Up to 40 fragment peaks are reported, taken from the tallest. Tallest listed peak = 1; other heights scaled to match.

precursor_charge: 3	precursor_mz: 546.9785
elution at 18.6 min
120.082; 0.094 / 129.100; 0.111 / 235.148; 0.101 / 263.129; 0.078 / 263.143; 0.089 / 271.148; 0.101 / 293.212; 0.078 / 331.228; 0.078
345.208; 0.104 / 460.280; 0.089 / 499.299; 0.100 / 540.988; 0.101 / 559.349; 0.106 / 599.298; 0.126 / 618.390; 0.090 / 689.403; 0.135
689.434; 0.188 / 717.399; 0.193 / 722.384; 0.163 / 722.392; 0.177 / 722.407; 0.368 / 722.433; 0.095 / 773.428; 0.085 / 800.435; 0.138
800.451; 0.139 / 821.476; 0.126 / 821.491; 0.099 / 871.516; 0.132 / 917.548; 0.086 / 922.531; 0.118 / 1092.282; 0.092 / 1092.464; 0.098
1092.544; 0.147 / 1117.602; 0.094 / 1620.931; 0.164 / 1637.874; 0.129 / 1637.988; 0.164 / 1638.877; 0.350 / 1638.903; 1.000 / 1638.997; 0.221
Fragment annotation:
mz,ion
120.08,Imm-F
331.23,y3+
460.28,y4+
499.30,b4+
559.35,y5+
717.40,b6+
722.41,y6+
800.44,b7-H2O+
821.48,y7+
922.53,y8+
Ranking:
  RVKDFATVYVEAIK, 99%
Modified residues: none
Chemical formula: C76H123N19O21
Calculated monoisotopic mass: 1637.9141 Da
Error: -0.3 ppm
Share of listed intensity explained: 23%
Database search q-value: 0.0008
Organism: Bos taurus

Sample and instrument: Derived from Homo sapiens. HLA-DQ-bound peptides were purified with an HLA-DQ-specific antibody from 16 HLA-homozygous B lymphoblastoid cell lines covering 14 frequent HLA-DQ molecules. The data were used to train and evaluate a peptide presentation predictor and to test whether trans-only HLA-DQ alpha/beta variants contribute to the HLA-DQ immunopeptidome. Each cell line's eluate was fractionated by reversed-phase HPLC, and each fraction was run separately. Recorded for this sample: run type: fraction series; strain: IHW09052; material: HLA-homozygous B lymphoblastoid cells; medium: RPMI with 15% fetal bovine serum and sodium pyruvate; extract: HLA-DQ-bound peptides (SPVL3 antibody affinity eluate); fraction: RP-HPLC fraction 22. The peptides were analyzed without enzymatic digestion. Tandem mass spectra were obtained on TripleTOF 5600.